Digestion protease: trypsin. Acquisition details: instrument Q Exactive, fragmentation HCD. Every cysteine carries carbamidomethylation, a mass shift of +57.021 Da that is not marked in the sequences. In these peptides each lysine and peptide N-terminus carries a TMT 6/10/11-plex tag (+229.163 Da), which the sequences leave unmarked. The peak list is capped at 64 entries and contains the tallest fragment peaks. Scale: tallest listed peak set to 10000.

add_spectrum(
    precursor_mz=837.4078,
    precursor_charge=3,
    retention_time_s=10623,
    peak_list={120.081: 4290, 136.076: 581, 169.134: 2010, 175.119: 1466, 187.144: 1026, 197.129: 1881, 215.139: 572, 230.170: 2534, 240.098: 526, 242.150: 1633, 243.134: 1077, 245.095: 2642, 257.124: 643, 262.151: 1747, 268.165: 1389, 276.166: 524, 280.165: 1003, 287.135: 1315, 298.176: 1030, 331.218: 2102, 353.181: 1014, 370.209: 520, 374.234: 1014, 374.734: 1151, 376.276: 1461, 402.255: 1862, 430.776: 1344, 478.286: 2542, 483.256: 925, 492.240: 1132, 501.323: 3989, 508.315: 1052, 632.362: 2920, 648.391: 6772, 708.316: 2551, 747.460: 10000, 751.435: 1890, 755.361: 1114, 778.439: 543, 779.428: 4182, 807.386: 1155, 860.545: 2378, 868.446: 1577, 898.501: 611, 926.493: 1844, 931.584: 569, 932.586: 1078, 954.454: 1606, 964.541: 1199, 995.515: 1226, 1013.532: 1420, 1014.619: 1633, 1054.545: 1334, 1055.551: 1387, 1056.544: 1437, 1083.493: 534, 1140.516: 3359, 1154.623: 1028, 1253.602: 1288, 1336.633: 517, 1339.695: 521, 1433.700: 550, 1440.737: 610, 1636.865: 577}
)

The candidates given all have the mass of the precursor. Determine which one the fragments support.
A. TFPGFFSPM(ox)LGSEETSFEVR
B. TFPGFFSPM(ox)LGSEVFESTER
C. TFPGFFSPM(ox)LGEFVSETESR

Option C.

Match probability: 99%
Peak annotations: 120.081 (imm(F)), 175.119 (y1), 230.170 (whole tag), 262.151 (y2), 331.218 (b1), 478.286 (b2), 492.240 (y4), 632.362 (b4), 708.316 (y6), 751.435 (a5), 779.428 (b5), 807.386 (y7), 898.501 (a6), 926.493 (b6), 954.454 (y8), 995.515 (b7-H2O), 1013.532 (b7), 1083.493 (y9), 1140.516 (y10), 1253.602 (y11), 1336.633 (y12-CH4SO), 1433.700 (y13-CH4SO)